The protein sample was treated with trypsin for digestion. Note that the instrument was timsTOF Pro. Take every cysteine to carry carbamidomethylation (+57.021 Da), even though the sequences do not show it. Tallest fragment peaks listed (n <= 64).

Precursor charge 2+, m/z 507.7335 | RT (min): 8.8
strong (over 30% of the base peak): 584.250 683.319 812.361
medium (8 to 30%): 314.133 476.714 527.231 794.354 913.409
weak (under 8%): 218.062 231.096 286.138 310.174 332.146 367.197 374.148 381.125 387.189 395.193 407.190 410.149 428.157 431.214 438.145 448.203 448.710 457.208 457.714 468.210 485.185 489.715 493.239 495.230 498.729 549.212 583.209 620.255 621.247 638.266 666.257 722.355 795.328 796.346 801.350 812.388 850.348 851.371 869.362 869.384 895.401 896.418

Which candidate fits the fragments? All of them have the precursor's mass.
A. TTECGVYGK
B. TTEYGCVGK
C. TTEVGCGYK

C (TTEVGCGYK). The b and y ion matches total 6 for A, 5 for B and 10 for C.

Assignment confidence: confident
Fragment ions: y7+ 812.36, y5+ 584.25, y6+ 683.32, y8+ 913.41, y7-H2O+ 794.35, y4+ 527.23, b3-H2O+ 314.13, y3+ 367.20, y8-H2O++ 448.20, precursor-H2O++ 498.73, b4+ 431.21, b3+ 332.15, internal-TE 231.10, y8-H2O+ 895.40, internal-VGCG 374.15, internal-CGY 381.13, y2+ 310.17, internal-GCGY 438.15, y8++ 457.21, b8-H2O+ 850.35, internal-EVG 286.14, y7-NH3+ 795.33, internal-TEVG 387.19